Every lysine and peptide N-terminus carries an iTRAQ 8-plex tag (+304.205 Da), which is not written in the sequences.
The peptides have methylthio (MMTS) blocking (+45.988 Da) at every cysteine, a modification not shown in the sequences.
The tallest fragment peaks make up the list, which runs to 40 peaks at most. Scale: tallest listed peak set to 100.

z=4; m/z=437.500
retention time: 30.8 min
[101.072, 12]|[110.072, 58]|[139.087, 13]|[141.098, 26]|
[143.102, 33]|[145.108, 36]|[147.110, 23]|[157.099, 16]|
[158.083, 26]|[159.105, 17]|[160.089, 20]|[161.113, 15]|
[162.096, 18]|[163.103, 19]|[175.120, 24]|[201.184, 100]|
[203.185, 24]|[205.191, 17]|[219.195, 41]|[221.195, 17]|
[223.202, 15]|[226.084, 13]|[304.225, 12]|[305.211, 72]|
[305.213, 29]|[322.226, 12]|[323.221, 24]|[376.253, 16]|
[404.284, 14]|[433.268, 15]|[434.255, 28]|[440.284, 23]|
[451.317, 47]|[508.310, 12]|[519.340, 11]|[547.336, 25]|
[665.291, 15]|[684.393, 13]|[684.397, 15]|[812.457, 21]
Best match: ELHQLQNEK
Est. probability: 90%
Lower-ranked matches: none found
Elemental formula: C62[13C]14H127N21[15N]2O23
Calculated monoisotopic mass: 1745.9886 Da
Matched intensity: 25%
From protein: STE20-like serine/threonine-protein kinase (SLK, Q9H2G2)
Protein positions: 1144-1152
Protein's organism: Homo sapiens
Observed mass: 1745.971 Da
Order not shown by the fragments: L5-E8
Marked peaks:
101.072: immonium Q
110.072: immonium H
305.213: tag ion
434.255: b1
451.317: y1
519.340: a2
547.336: b2
684.397: b3
812.457: b4

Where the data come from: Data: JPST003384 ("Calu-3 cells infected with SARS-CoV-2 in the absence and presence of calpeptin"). The sample was taken from Homo sapiens. Cell lysate proteins digested and fractionated (apparently cation exchange, CEX fractions); 85 min LC gradient on a TripleTOF 5600. The sample: strain: Calu-3; material: cells. The protease here was trypsin. Measurements were performed with TripleTOF 5600 as the instrument.